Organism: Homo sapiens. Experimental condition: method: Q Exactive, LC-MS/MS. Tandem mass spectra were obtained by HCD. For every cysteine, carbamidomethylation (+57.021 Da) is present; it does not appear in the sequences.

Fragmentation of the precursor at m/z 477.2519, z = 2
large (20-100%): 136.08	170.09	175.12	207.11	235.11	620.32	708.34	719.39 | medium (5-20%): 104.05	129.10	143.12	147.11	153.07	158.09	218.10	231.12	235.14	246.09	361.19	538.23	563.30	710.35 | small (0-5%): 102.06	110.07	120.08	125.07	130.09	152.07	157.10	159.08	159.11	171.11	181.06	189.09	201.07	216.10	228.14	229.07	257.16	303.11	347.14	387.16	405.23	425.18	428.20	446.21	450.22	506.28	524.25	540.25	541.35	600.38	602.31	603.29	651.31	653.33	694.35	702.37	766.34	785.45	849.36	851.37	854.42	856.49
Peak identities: 175.12 -> y1 | 405.23 -> y3 | 506.28 -> y4 | 563.30 -> y5 | 620.32 -> y6 | 719.39 -> y7 | 235.11 -> b2 | 158.09 -> y1-NH3 | 257.16 -> y2-NH3 | 602.31 -> y6-H2O | 603.29 -> y6-NH3 | 702.37 -> y7-NH3 | 207.11 -> a2 | 129.10 -> internal-VG-CO | 157.10 -> internal-VG | 159.08 -> internal-GT | 216.10 -> internal-GGT | 231.12 -> internal-MV | 347.14 -> internal-GGTM | 104.05 -> imm M | 136.08 -> imm Y
Ranking:
1. AYVGGTMVR: 99%
Modifications: none
Calculated monoisotopic mass: 952.4800 Da
Error: +9.6 ppm
Cleavages seen: 6 of 8
Protein: Polypeptide N-acetylgalactosaminyltransferase 2 (GALNT2, Q10471)
Taxon: Homo sapiens
Neutral mass: 952.489 Da
Residues the ladder does not order: A1-Y2, M7-V8